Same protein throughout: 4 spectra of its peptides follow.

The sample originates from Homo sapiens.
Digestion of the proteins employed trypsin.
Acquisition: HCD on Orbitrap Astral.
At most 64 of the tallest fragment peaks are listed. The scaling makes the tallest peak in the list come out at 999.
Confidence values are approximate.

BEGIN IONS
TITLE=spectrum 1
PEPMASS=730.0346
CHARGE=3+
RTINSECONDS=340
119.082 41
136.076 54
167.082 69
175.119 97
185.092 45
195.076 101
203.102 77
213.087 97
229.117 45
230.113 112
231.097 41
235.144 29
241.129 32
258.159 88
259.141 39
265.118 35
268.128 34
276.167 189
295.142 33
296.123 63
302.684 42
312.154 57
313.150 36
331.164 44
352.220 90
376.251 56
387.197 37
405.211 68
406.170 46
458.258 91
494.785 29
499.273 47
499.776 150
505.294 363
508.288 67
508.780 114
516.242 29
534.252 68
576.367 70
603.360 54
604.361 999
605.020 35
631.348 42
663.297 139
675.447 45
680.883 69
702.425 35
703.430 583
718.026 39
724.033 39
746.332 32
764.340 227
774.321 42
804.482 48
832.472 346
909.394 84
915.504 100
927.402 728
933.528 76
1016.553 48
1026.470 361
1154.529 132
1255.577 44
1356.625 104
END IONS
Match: [+304.2071]-AEVVETTQVYTEEETR 0.99
Identified fragments: {"b3": 604.361, "y7": 927.402, "b4": 703.430, "b2": 505.294, "y8": 1026.470, "b5": 832.472, "y6": 764.340, "y2": 276.167, "y5": 663.297, "y9": 1154.529, "internal TQ": 230.113, "y11": 1356.625, "b6-H2O": 915.504, "internal ET-H2O": 213.087, "y1": 175.119, "y2-H2O": 258.159, "y7-H2O": 909.394, "internal TT": 203.102, "b6": 933.528, "a3": 576.367, "y4": 534.252, "y3": 405.211, "b1": 376.251, "immonium Y": 136.076, "b7-H2O": 1016.553, "a5": 804.482, "internal TT-H2O": 185.092, "internal EV": 229.117, "internal TTQ": 331.164, "y10": 1255.577, "internal ET": 231.097, "y2-NH3": 259.141, "p-H2O 3+": 724.033, "y3-H2O": 387.197, "internal TTQ-H2O": 313.150, "internal YT": 265.118, "y6-H2O": 746.332, "y4-H2O": 516.242}

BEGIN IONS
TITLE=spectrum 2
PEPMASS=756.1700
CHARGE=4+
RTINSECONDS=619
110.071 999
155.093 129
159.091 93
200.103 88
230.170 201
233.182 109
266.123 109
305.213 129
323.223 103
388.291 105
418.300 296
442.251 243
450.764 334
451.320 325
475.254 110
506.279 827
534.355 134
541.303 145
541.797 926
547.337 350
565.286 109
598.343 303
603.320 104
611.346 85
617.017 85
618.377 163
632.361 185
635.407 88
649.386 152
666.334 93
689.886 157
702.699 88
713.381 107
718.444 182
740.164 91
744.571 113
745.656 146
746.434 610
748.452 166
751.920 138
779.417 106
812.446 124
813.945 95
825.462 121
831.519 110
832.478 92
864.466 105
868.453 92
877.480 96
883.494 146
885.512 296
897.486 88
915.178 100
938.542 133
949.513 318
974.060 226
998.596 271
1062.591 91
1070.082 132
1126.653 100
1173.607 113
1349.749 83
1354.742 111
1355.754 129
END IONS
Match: [+304.2071]-LEAQHQALVTLWHQLHVDM[+15.9949]K[+304.2071] 0.99
Identified fragments: {"immonium H": 110.071, "b7 2+": 541.797, "b6 2+": 506.279, "b4": 746.434, "b2": 547.337, "y1": 451.320, "y5": 949.513, "y2": 598.343, "b1": 418.300, "y5-CH4SO": 885.512, "y6-CH4SO": 998.596, "b5 2+": 442.251, "a4": 718.444, "y4-CH4SO": 748.452, "b3": 618.377, "b10-NH3 2+": 689.886, "y3-CH4SO": 649.386, "b5": 883.494, "p-NH3 4+": 751.920, "y2-CH4SO": 534.355, "y15 2+": 1070.082, "tag ion": 305.213, "y4": 812.446, "y7-NH3": 1173.607, "y5 2+": 475.254, "internal LWHQ": 565.286, "internal QH": 266.123, "y3": 713.381, "y11 2+": 864.466, "y7-CH4SO": 1126.653, "y10 2+": 813.945, "immonium W": 159.091, "y6": 1062.591, "p-CH4SO 4+": 740.164, "internal AQ": 200.103, "b13 3+": 611.346}

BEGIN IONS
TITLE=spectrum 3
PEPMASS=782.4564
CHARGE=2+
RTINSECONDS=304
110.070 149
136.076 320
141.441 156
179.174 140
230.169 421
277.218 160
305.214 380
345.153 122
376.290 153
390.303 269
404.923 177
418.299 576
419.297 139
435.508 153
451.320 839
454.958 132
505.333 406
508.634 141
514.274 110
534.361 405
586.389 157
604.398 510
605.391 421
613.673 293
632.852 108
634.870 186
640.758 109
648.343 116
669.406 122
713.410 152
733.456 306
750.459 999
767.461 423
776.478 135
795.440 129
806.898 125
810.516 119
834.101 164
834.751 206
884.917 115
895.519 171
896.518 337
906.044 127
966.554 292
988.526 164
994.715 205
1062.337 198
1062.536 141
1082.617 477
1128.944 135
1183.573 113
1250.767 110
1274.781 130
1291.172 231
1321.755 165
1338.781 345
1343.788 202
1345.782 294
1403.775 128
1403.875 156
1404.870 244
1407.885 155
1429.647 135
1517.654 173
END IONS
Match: [+304.2071]-LSVYQAM[+15.9949]K[+304.2071] 0.99
Identified fragments: {"p-CH4SO 2+": 750.459, "y1": 451.320, "b1": 418.299, "b3": 604.398, "y7-CH4SO": 1082.617, "b4": 767.461, "y3-CH4SO": 605.391, "b2": 505.333, "tag ion": 305.214, "y5-CH4SO": 896.518, "immonium Y": 136.076, "y4-CH4SO": 733.456, "b6": 966.554, "a1": 390.303, "b5": 895.519, "b3-H2O": 586.389}

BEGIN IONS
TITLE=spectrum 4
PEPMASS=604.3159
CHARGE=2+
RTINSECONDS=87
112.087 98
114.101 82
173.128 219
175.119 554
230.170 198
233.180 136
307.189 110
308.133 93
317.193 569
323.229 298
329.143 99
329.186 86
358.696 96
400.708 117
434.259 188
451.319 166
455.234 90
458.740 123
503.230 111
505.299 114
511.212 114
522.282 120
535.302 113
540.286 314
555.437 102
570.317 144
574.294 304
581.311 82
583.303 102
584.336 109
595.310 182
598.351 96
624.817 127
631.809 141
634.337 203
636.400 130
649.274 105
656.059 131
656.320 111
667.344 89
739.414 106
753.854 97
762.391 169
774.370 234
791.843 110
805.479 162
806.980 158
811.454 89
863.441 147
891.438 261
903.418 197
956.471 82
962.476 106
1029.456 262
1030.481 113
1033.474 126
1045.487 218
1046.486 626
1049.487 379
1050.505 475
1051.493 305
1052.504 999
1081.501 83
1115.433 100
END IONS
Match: [+304.2071]-EAEQEAAR 0.99
Identified fragments: {"y3": 317.193, "y1": 175.119, "y5": 574.294, "b5": 891.438, "y7": 774.370, "b3": 634.337, "b1": 434.259, "p-H2O 2+": 595.310, "b4": 762.391, "a5": 863.441, "b2": 505.299, "b6": 962.476, "internal AEQ": 329.143, "immonium R-NH3": 112.087}

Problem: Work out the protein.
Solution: Plectin (PLEC, Q15149).